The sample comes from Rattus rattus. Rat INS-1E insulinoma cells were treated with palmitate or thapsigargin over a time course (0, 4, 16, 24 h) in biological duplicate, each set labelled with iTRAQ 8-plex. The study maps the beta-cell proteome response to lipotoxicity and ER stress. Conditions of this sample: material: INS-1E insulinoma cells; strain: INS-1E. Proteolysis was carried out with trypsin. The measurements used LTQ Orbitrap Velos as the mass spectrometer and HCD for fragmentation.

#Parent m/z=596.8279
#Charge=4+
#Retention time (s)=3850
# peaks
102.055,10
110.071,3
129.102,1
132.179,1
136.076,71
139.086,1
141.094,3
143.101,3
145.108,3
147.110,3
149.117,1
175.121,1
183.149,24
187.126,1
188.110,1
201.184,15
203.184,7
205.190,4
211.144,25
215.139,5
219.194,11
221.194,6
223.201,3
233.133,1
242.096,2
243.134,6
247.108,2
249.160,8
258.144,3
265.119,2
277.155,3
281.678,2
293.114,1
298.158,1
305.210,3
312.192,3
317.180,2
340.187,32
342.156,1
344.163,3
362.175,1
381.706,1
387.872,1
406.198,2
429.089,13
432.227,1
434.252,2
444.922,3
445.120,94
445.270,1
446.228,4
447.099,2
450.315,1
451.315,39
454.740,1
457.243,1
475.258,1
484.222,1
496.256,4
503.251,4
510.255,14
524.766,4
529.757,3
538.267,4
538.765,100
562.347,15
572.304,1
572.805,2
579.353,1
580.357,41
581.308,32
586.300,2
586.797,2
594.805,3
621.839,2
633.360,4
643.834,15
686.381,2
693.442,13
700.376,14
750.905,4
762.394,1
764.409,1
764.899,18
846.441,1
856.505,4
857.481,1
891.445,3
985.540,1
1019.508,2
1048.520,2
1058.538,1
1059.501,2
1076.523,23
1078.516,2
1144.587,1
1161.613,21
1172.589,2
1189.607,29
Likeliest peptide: (itraq8)-GRDEEQGIPLEYLEK(itraq8)
Conf.: very high
Modified residues: an iTRAQ 8-plex tag on the N-terminus and an iTRAQ 8-plex tag on K15 | Molecular formula: C91[13C]14H170N26[15N]2O34 | Calculated monoisotopic mass: 2383.2845 Da | Intensity explained: 68% | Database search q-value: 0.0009 | Source protein: Deoxycytidine kinase (Dck, P48769) | Protein positions: 193-207
Peak assignments:
* 451.315 = y1
* 580.357 = y2
* 693.442 = y3
* 856.505 = y4
* 985.540 = y5
* 633.360 = b3
* 317.180 = b3^2
* 762.394 = b4
* 381.706 = b4^2
* 891.445 = b5
* 446.228 = b5^2
* 1019.508 = b6
* 510.255 = b6^2
* 1076.523 = b7
* 538.765 = b7^2
* 1189.607 = b8
* 643.834 = b9^2
* 700.376 = b10^2
* 764.899 = b11^2
* 562.347 = y2-18
* 281.678 = y2-18^2
* 1059.501 = b7-17
* 529.757 = b7-18^2
* 1172.589 = b8-17
* 586.300 = b8-18^2
* 586.797 = b8-17^2
* 1048.520 = a7
* 1161.613 = a8
* 183.149 = int IP-28
* 211.144 = int IP
* 215.139 = int LE-28
* 243.134 = int LE
* 249.160 = int YL-28
* 265.119 = int EY-28
* 277.155 = int YL
* 293.114 = int EY
* 340.187 = int PLE
* 406.198 = int LEY
* 503.251 = int PLEY
* 102.055 = Imm-E
* 136.076 = Imm-Y
* 305.210 = tag ion